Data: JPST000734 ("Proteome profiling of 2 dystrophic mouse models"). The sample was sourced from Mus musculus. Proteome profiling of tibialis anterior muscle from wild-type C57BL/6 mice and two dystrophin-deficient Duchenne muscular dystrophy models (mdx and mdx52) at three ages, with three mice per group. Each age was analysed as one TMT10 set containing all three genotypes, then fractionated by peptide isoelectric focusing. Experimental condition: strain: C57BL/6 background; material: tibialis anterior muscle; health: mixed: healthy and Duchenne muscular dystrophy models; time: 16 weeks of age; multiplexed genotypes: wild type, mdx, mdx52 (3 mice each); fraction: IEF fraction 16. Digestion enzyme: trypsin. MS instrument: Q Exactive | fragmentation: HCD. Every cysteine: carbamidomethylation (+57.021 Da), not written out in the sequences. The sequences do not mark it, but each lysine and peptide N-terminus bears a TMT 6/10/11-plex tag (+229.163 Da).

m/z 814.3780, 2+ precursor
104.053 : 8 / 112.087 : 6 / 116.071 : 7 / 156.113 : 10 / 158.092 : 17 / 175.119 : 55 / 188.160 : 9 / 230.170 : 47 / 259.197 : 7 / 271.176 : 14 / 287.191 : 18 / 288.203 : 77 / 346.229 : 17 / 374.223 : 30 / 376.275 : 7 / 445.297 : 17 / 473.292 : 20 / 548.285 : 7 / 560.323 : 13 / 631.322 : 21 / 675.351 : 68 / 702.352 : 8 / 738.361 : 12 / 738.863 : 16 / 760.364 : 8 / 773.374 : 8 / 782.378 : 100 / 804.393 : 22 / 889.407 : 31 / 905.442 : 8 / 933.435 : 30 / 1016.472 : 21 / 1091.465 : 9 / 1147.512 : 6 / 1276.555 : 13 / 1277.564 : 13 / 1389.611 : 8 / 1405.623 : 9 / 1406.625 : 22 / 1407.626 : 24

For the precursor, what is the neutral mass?
1626.741 Da, obtained as 2 × (m/z − 1.00728).

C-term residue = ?
R = arginine.

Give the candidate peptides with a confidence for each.
GSVSDEEM[Oxidation]MELR, probability 0.95

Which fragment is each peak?
- 175.119: y(1)
- 288.203: y(2)
- 548.285: y(4)
- 287.191: b(1)
- 374.223: b(2)
- 473.292: b(3)
- 560.323: b(4)
- 675.351: b(5)
- 804.393: b(6)
- 933.435: b(7)
- 158.092: y(1)-NH3
- 271.176: y(2)-NH3
- 631.322: y(5)-CH4SO
- 760.364: y(6)-CH4SO
- 889.407: y(7)-CH4SO
- 1091.465: y(9)-CH4SO
- 1277.564: y(11)-CH4SO
- 1016.472: b(8)-CH4SO
- 1147.512: b(9)-CH4SO
- 1276.555: b(10)-CH4SO
- 259.197: a(1)
- 346.229: a(2)
- 445.297: a(3)
- 905.442: a(7)
- 782.378: precursor-CH4SO 2+
- 104.053: immonium M
- 112.087: immonium R-NH3
- 230.170: cleaved tag

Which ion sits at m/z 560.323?
The ion observed at m/z 560.323 is b(4). It represents the first 4 residues (GSVS), charge 1+.

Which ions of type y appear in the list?
y1, y2 and y4.